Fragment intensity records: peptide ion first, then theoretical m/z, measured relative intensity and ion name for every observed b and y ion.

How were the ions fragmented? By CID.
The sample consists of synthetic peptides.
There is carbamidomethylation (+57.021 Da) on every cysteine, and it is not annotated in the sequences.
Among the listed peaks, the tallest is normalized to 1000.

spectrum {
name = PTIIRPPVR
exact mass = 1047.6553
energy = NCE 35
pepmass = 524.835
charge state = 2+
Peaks
468.293  1000 "y4"
175.119  829 "y1"
874.551  753 "b8"
369.243  455 "y6++"
581.377  347 "b5"
312.192  208 "b3"
476.309  166 "y8++"
425.276  153 "b4"
199.108  145 "b2"
425.785  98 "y7++"
624.394  96 "y5"
388.245  82 "b7++"
737.478  65 "y6"
850.562  45 "y7"
678.430  42 "b6"
274.187  38 "y2"
291.192  38 "b5++"
775.482  31 "b7"
371.240  27 "y3"
951.610  12 "y8"
}

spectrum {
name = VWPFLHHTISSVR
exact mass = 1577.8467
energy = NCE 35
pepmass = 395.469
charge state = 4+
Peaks
431.907  1000 "y11+++"
448.251  271 "y4"
493.933  247 "y12+++"
286.155  169 "b2"
377.875  127 "b9+++"
509.767  49 "b8++"
361.219  37 "y3"
468.754  25 "y8++"
468.919  25 "b12+++"
459.243  22 "b7++"
525.296  19 "y9++"
406.885  17 "b10+++"
340.180  15 "b8+++"
566.309  15 "b9++"
530.276  14 "b4"
224.629  13 "y4++"
598.830  11 "y10++"
274.187  11 "y2"
561.336  11 "y5"
175.119  9 "y1"
331.695  9 "y6++"
383.208  8 "b3"
662.383  7 "y6"
647.357  6 "y11++"
312.839  6 "y8+++"
281.171  4 "y5++"
350.533  4 "y9+++"
643.360  3 "b5"
399.556  3 "y10+++"
181.113  2 "y3++"
609.825  2 "b10++"
267.152  2 "y7+++"
653.341  1 "b11++"
799.442  1 "y7"
917.478  1 "b7"
936.501  1 "y8"
}

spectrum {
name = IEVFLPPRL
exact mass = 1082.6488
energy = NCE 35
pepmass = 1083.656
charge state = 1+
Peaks
841.529  1000 "y7"
970.572  955 "y8"
482.309  148 "y4"
952.561  142 "b8"
595.393  53 "y5"
742.461  28 "y6"
489.271  18 "b4"
699.408  16 "b6"
342.202  15 "b3"
385.256  10 "y3"
602.355  7 "b5"
796.460  2 "b7"
}

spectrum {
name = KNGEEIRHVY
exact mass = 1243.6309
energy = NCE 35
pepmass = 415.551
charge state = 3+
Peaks
532.286  1000 "b9++"
344.200  918 "y5++"
558.775  715 "y9++"
482.752  504 "b8++"
182.081  320 "y1"
501.754  205 "y8++"
281.150  183 "y2"
473.243  62 "y7++"
574.310  45 "y4"
418.208  44 "y3"
243.145  30 "b2"
429.209  25 "b4"
215.108  24 "b4++"
336.172  19 "b6++"
816.436  11 "y6"
687.394  11 "y5"
827.437  8 "b7"
671.336  4 "b6"
945.479  3 "y7"
964.496  3 "b8"
122.076  2 "b2++"
1116.543  1 "y9"
}

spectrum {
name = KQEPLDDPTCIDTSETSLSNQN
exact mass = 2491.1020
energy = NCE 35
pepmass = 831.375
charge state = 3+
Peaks
1180.531  1000 "b21++"
649.308  866 "b11++"
1015.965  729 "b18++"
800.862  428 "b14++"
1059.481  428 "b19++"
757.346  401 "b13++"
1195.507  329 "y11"
711.367  319 "b6"
865.383  284 "b15++"
959.423  281 "b17++"
592.766  275 "b10++"
915.907  231 "b16++"
1116.502  225 "b20++"
706.822  195 "b12++"
763.358  188 "y7"
462.194  165 "y4"
462.227  165 "b8++"
892.401  164 "y8"
1080.480  149 "y10"
1024.495  148 "b9"
979.433  140 "y9"
596.340  115 "b5"
662.310  112 "y6"
1308.591  107 "y12"
575.278  100 "y5"
375.162  86 "y3"
386.203  75 "b3"
512.751  62 "b9++"
1184.525  52 "b10"
261.119  38 "y2"
483.256  33 "b4"
923.447  26 "b8"
1412.636  26 "b12"
356.187  19 "b6++"
1297.609  17 "b11"
1468.622  13 "y13"
826.394  13 "b7"
1569.670  10 "y14"
242.132  8 "b4++"
1830.806  4 "b16"
257.161  3 "b2"
1666.722  2 "y15"
}

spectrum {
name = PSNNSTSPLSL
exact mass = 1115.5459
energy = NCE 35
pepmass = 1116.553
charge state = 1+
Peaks
985.458  1000 "b10"
898.427  936 "b9"
932.468  802 "y9"
688.290  590 "b7"
429.271  557 "y4"
617.350  493 "y6"
500.210  461 "b5"
413.178  406 "b4"
601.258  306 "b6"
516.303  268 "y5"
818.425  245 "y8"
785.342  136 "b8"
1019.500  124 "y10"
704.383  114 "y7"
332.218  7 "y3"
}

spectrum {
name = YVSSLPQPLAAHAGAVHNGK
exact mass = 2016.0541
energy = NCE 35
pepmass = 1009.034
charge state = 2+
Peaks
1467.781  1000 "y15"
734.394  776 "y15++"
1242.670  595 "y13"
877.968  363 "y18++"
961.496  198 "y10"
890.459  181 "y9"
1562.833  166 "b16"
621.839  140 "y13++"
753.400  140 "y8"
790.936  138 "y16++"
1032.533  137 "y11"
1264.668  137 "b12"
682.363  112 "y7"
1335.706  99 "b13"
834.452  95 "y17++"
455.236  79 "y4"
550.287  74 "b5"
935.982  68 "b19++"
1699.891  67 "b17"
1463.764  61 "b15"
850.449  41 "b17++"
554.305  39 "y5"
927.503  34 "y19++"
775.398  32 "b7"
437.203  32 "b4"
872.451  29 "b8"
985.535  27 "b9"
1127.609  24 "b11"
625.342  23 "y6"
1145.617  22 "y12"
1370.729  22 "y14"
318.177  20 "y3"
1392.727  20 "b14"
1056.572  19 "b10"
1580.866  16 "y16"
350.171  13 "b3"
632.838  12 "b12++"
516.770  11 "y11++"
647.340  9 "b6"
781.920  9 "b16++"
1754.930  9 "y18"
1667.898  8 "y17"
573.312  6 "y12++"
668.356  5 "b13++"
481.252  3 "y10++"
696.867  3 "b14++"
1870.956  2 "b19"
732.386  2 "b15++"
1813.934  1 "b18"
1853.998  1 "y19"
}

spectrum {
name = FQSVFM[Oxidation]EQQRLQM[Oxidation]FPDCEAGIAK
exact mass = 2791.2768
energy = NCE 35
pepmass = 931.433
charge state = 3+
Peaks
1259.082  1000 "y21++"
1166.032  699 "y19++"
960.445  447 "y9"
916.927  290 "b14++"
890.429  284 "y15++"
1288.074  241 "b21++"
826.400  228 "y14++"
1107.514  196 "y10"
1215.566  193 "y20++"
769.875  189 "b12++"
843.392  182 "b13++"
1254.549  150 "y11"
748.350  136 "y13++"
748.366  136 "y7"
863.393  127 "y8"
1323.593  116 "b22++"
885.381  114 "b7"
691.808  104 "y12++"
1167.503  89 "b18++"
1410.683  83 "b11"
1203.022  72 "b19++"
954.459  70 "y16++"
1141.498  64 "b9"
1102.982  61 "b17++"
705.845  56 "b11++"
1382.608  55 "y12"
1013.440  54 "b8"
1022.966  53 "b16++"
363.166  53 "b3"
554.261  51 "y10++"
965.453  49 "b15++"
609.303  47 "b5"
1538.742  46 "b12"
459.293  39 "y5"
649.303  38 "b10++"
388.255  37 "y4"
588.335  31 "y6"
276.134  29 "b2"
480.726  28 "y9++"
1231.532  27 "b20++"
1685.777  26 "b13"
331.234  24 "y3"
374.687  21 "y7++"
462.235  20 "b4"
432.200  19 "y8++"
627.778  19 "y11++"
1832.846  9 "b14"
1495.692  8 "y13"
294.671  3 "y6++"
}

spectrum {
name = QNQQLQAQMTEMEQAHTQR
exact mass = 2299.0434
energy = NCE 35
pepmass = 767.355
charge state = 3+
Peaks
844.878  1000 "y14++"
901.420  720 "y15++"
780.848  569 "y13++"
1029.478  316 "y17++"
965.449  302 "y16++"
745.330  296 "y12++"
681.300  204 "y11++"
740.369  163 "b6"
740.380  163 "y6"
612.310  136 "b5"
612.321  136 "y5"
541.284  122 "y4"
404.225  108 "y3"
615.780  89 "y10++"
1000.463  83 "y8"
869.422  69 "y7"
371.167  62 "b3"
565.256  44 "y9++"
500.735  42 "y8++"
1129.505  38 "y9"
1063.473  37 "b18++"
243.109  35 "b2"
948.920  34 "b16++"
1230.553  32 "y10"
811.406  24 "b7"
1086.500  23 "y18++"
370.694  18 "y6++"
499.226  16 "b4"
303.178  16 "y2"
306.664  15 "y5++"
435.215  15 "y7++"
1300.595  14 "b11"
1361.594  13 "y11"
999.444  11 "b17++"
1560.678  10 "b13"
1560.689  10 "y13"
1070.505  8 "b9"
1171.552  6 "b10"
1759.774  2 "b15"
1431.635  2 "b12"
1489.652  2 "y12"
}

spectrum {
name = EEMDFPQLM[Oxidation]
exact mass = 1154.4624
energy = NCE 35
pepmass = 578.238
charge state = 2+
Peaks
504.249  1000 "y4"
652.228  648 "b5"
990.424  201 "b8"
505.160  198 "b4"
279.137  96 "y2"
877.340  88 "b7"
651.317  84 "y5"
166.053  70 "y1"
390.133  29 "b3"
749.281  21 "b6"
259.092  20 "b2"
766.344  20 "y6"
407.196  18 "y3"
897.384  10 "y7"
}

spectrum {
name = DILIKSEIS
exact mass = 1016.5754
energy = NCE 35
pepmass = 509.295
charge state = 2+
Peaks
789.472  1000 "y7"
676.388  591 "y6"
563.304  485 "y5"
912.540  461 "b8"
229.118  456 "b2"
342.202  379 "b3"
455.286  244 "b4"
799.456  216 "b7"
456.774  205 "b8++"
395.239  171 "y7++"
435.209  44 "y4"
219.134  39 "y2"
400.232  25 "b7++"
583.381  21 "b5"
670.413  9 "b6"
348.177  6 "y3"
451.781  5 "y8++"
282.155  1 "y5++"
292.194  1 "b5++"
902.556  1 "y8"
335.710  1 "b6++"
}